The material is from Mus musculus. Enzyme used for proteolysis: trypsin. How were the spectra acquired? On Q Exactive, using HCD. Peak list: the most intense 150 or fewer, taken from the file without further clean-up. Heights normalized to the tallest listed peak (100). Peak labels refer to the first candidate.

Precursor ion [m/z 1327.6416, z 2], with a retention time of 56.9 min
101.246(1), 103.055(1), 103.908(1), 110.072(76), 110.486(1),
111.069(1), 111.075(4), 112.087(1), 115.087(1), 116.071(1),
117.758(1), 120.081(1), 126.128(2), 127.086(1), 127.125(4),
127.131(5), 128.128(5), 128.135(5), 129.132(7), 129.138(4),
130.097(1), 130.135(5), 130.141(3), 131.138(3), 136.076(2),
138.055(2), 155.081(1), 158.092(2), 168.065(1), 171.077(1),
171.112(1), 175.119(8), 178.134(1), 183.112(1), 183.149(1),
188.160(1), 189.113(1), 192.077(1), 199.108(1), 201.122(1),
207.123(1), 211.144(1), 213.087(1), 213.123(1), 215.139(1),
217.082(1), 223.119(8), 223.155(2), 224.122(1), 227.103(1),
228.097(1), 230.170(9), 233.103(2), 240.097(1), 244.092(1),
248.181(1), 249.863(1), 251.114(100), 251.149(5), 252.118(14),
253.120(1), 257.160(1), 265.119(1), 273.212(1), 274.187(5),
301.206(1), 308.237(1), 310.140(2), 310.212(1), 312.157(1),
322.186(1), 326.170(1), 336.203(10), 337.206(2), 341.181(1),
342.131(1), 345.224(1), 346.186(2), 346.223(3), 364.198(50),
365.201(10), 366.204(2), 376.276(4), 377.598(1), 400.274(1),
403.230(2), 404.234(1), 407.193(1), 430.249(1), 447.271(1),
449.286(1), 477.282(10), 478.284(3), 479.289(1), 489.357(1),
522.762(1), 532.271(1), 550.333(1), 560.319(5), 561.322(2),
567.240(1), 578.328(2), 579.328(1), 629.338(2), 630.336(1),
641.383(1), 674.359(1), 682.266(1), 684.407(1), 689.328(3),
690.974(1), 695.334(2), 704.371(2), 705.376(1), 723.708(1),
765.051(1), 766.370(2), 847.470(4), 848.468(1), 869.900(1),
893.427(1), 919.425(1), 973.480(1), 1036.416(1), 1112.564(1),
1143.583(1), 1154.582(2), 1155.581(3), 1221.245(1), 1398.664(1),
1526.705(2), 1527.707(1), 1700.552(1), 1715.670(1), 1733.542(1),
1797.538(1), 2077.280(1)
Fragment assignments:
251.11	b2
110.07	immonium H
364.20	b3
252.12	b2 M+1
365.20	b3 M+1
477.28	b4
336.20	a3
223.12	a2
175.12	y1
129.13	reporter ion
127.13	reporter ion
560.32	b5-H2O
274.19	y2
251.15	int(HL)
128.13	reporter ion
130.14	reporter ion
128.14	reporter ion
127.13	reporter ion
111.08	immonium H M+1
129.14	reporter ion
130.14	reporter ion
478.28	b4 M+1
131.14	reporter ion
233.10	b2-H2O
126.13	reporter ion
337.21	a3 M+1
158.09	y1-NH3
561.32	b5-H2O M+1
578.33	b5
223.16	int(HL-CO)
136.08	immonium Y
1154.58	y9
766.37	y6
704.37	b7-H2O
695.33	y5
1526.71	y12
366.20	b3 M+2
403.23	y3
310.14	int(PPD)
346.19	b3-H2O
213.09	int(PD)
1527.71	y12 M+1
253.12	b2 M+2
682.27	int(PPDEQD)
407.19	int(PPPD)
112.09	immonium R-NH3
120.08	immonium F
155.08	int(GP)
342.13	int(PDE)
532.27	y4
257.16	y2-NH3
215.14	int(LT)
449.29	a4
705.38	b7-H2O M+1
869.90	y14++
567.24	int(PPDEQ)
479.29	b4 M+2
579.33	b5 M+1
127.09	int(GP-CO)
224.12	a2 M+1
404.23	y3 M+1
244.09	int(QD)
550.33	a5
Possible identities:
* (ac)-AHLLTSGPPPDEQDFIQAYEEVR (firm, 99%)
Modified residues: acetylation on the N-terminus
Theoretical neutral mass: 2653.2660 Da
Error: +1.0 ppm
Matched intensity: 86%
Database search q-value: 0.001
From protein: Isoform PLEC-1F of Plectin (Plec, Q9QXS1-13)
Organism: Mus musculus
Precursor neutral mass: 2653.269 Da
Residues the ladder does not order: A1-H2, S6-P9, P10-D11, E12-D14, F15-Q17